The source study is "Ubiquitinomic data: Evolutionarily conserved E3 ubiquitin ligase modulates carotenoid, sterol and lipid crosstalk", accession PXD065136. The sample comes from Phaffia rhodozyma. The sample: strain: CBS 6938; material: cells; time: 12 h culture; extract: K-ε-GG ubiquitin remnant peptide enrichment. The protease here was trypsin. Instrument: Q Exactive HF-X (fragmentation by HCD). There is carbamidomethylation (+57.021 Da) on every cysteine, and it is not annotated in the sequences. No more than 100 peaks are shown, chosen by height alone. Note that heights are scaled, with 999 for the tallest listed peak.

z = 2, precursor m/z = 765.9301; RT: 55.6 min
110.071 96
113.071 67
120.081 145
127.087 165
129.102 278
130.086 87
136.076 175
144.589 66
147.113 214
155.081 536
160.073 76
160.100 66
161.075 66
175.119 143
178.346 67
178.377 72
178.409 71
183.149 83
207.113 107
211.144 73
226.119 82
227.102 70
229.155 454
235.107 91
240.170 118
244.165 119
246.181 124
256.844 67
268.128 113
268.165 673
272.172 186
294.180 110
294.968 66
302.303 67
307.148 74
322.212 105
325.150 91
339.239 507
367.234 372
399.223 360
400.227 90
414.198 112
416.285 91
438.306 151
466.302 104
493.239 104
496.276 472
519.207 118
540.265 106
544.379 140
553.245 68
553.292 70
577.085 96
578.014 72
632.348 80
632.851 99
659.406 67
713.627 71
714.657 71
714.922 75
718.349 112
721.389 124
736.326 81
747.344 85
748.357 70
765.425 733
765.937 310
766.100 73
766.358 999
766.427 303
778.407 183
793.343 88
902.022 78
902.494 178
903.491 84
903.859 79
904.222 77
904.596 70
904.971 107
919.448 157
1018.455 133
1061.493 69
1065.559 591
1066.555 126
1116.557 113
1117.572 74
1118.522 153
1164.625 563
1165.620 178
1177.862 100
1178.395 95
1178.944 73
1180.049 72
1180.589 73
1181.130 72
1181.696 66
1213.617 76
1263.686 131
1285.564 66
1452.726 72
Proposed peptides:
  GPLVVYNEDKGIVK | 99%
Modified residues: none; Calculated monoisotopic mass: 1529.8453 Da; Mass error: +0.2 ppm; Matched intensity: 40%; Backbone bonds with an ion: 10 of 13; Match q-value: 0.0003; Organism: Phaffia rhodozyma; Observed mass: 1529.846 Da
Fragment assignments: 127.087 a2, 129.102 y1-18, 130.086 y1-17, 136.076 imm Y, 147.113 y1, 155.081 b2, 229.155 y2-17, 240.170 a3, 246.181 y2, 268.165 b3, 339.239 a4, 367.234 b4, 416.285 y4, 438.306 a5, 466.302 b5, 544.379 y5, 632.348 y11(2+), 632.851 y11(2+) isotope, 659.406 y6, 902.494 y8, 903.491 y8 isotope, 1065.559 y9, 1066.555 y9 isotope, 1164.625 y10, 1165.620 y10 isotope, 1263.686 y11